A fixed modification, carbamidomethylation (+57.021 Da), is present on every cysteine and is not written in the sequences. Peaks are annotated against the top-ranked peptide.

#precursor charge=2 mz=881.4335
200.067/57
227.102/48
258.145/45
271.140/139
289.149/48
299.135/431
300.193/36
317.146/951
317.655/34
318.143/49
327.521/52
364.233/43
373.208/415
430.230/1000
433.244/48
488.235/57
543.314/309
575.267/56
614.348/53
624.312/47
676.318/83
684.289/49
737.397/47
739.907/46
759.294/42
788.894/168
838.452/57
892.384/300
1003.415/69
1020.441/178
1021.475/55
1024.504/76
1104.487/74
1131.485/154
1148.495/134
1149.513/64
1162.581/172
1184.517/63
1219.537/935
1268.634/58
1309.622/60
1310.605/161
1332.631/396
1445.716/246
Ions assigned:
y3: 373.208
y4: 488.235
y5: 575.267
y6: 676.318
y8: 892.384
y9: 1020.441
y10: 1148.495
y11: 1219.537
y12: 1332.631
y13: 1445.716
b3: 317.146
b4: 430.230
b5: 543.314
b6: 614.348
y2-H2O: 258.145
y9-NH3: 1003.415
y10-NH3: 1131.485
b2-H2O: 200.067
b3-H2O: 299.135
a3: 289.149
int. PE: 227.102
int. SVL: 300.193
Sequence: [+43.0058]-SSVLIAQQTDTSDPEK - 99%
PTMs: carbamylation on the N-terminus | Precursor error: +5.5 ppm | Backbone bonds with an ion: 10 of 15 | Organism: Homo sapiens | Precursor neutral mass: 1760.852 Da | Residues whose order the peaks leave open: S1-V3, T9-D10, P14-K16

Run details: Organism of origin: Homo sapiens. Experimental condition: material: cell lysate tryptic digest; method: 1D RP UHPLC-MS/MS, 360 min gradient. Digestion protease: trypsin. The fragmentation method was HCD.